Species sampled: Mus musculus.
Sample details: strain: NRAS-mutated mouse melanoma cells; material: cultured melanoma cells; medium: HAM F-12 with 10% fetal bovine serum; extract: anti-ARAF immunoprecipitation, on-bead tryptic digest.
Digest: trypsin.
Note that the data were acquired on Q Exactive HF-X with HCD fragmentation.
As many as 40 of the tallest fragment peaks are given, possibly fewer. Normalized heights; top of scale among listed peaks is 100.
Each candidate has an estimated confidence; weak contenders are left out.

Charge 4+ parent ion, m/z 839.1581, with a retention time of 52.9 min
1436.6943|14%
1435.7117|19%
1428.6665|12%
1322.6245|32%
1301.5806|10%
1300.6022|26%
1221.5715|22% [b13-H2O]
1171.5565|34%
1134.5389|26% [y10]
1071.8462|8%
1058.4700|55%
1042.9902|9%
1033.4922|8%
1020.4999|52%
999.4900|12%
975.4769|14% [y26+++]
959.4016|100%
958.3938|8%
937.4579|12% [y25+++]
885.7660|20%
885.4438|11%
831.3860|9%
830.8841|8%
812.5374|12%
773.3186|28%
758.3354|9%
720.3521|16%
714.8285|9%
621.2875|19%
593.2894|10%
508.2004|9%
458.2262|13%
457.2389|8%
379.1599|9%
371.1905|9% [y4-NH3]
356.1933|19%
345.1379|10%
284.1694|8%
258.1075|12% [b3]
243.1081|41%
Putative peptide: AADTANGVELEAPRQEPSFHVSSWEKEGSPK (confidence 60%)
Likely interfering peptide: YSGAELVWCQEEHK (2+, m/z 839.88): 284.1694 = y2; 379.1599 = b4; 508.2004 = b5; 621.2875 = b6; 720.3521 = b7; 773.3186 = y6; 959.4016 = y7; 1058.4700 = y8; 1171.5565 = y9; 1300.6022 = y10